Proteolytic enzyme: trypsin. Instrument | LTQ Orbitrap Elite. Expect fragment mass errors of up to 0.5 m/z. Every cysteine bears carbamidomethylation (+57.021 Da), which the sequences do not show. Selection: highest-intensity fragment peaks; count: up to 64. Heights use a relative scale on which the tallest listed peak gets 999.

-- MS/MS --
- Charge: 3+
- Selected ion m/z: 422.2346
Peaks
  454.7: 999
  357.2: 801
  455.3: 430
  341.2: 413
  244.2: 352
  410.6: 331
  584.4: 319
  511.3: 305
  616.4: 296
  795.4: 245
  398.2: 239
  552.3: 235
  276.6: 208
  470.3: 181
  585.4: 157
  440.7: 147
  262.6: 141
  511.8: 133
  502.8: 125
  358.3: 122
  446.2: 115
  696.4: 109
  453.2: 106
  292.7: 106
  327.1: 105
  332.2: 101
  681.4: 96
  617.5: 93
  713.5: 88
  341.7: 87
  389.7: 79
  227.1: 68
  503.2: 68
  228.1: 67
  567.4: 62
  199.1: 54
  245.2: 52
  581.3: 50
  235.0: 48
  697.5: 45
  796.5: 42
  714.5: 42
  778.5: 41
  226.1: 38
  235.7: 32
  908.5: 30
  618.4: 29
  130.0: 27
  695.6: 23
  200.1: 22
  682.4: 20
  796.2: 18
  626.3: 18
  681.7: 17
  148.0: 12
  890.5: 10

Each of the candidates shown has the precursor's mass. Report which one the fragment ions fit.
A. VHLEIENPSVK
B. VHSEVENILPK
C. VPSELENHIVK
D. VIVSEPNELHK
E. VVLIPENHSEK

Which one? B, VHSEVENILPK. Matched b and y fragment ions: 0 for A, 18 for B, 0 for C, 1 for D and 2 for E.

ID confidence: very strong, 99%
Fragment ions: {"130.0": "y(1)-17", "226.1": "y(2)-18", "235.7": "y(4)^2", "244.2": "y(2)", "276.6": "b(5)^2", "292.7": "y(5)^2", "332.2": "b(6)-18^2", "341.2": "b(6)^2", "357.2": "y(3)", "358.3": "y(3) M+1", "398.2": "b(7)^2", "446.2": "b(8)-17^2 or b(8)-18^2", "453.2": "b(4)", "454.7": "b(8)^2", "470.3": "y(4)", "511.3": "b(9)^2", "552.3": "b(5)", "567.4": "y(5)-17", "584.4": "y(5)", "585.4": "y(5) M+1", "681.4": "b(6)", "696.4": "y(6)-17", "697.5": "y(6)-17 M+1", "713.5": "y(6)", "714.5": "y(6) M+1", "795.4": "b(7)", "796.2": "b(7) M+1", "908.5": "b(8)"}